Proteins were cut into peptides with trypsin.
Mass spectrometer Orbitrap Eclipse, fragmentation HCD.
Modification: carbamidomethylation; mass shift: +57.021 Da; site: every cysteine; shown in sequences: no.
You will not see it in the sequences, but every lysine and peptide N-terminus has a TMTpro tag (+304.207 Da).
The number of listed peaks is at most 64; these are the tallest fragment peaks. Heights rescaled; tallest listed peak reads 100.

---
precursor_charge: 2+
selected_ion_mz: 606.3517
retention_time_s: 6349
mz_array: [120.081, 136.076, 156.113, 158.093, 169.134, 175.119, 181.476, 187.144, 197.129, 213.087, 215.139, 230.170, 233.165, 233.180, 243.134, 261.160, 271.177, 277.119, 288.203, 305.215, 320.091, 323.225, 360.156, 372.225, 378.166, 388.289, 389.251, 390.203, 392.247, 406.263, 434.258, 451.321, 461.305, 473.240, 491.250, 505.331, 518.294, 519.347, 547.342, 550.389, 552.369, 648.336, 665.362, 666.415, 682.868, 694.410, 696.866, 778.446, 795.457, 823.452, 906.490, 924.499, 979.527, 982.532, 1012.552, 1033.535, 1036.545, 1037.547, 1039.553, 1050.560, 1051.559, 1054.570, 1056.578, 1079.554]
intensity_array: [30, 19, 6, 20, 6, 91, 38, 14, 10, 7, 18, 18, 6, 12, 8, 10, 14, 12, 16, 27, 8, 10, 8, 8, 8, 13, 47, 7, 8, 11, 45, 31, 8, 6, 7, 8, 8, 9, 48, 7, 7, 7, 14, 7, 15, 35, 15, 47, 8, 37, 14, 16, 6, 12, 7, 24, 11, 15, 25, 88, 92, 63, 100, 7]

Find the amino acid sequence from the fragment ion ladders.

The 2+ precursor at m/z 606.3517 corresponds to a neutral mass of 1210.689 Da.

y ions: C-terminus first, starting mass water plus a proton (19.018):
y1 175.119: +156.101 = R
y2 288.203: +113.084 = L/I
y3 389.251: +101.048 = T
y4 518.294: +129.043 = E
y5 665.362: +147.068 = F
y6 778.446: +113.084 = L/I
Whole peptide (MH+) minus the last y ion: 433.25 = E with the terminal +304.21

With a proton (1.007) as the starting point, the b ladder from the N-terminus reads:
b1 434.258: +433.251 = E with the terminal +304.21
b2 547.342: +113.084 = L/I
b3 694.410: +147.068 = F
b4 823.452: +129.042 = E
b5 924.499: +101.047 = T
End of the b ladder to MH+ - H2O: 269.19 = a gap that fits L/I + R (order open)

The matched peptide reads EIFETLR and has a calculated mass of 1210.688 Da. Caveat: nothing in these steps tells L from I.

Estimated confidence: near certain
Identified fragments: imm(F) 120.081, y1-NH3 158.093, y1 175.119, y2-NH3 271.177, y2 288.203, whole tag 305.215, internal FET-H2O 360.156, y3-NH3 372.225, internal FET 378.166, y3 389.251, internal IFE 390.203, a1 406.263, b1 434.258, internal IFET 491.250, y4 518.294, a2 519.347, b2 547.342, y5-NH3 648.336, y5 665.362, a3 666.415, b3 694.410, y6 778.446, a4 795.457, b4 823.452, b5-H2O 906.490, b5 924.499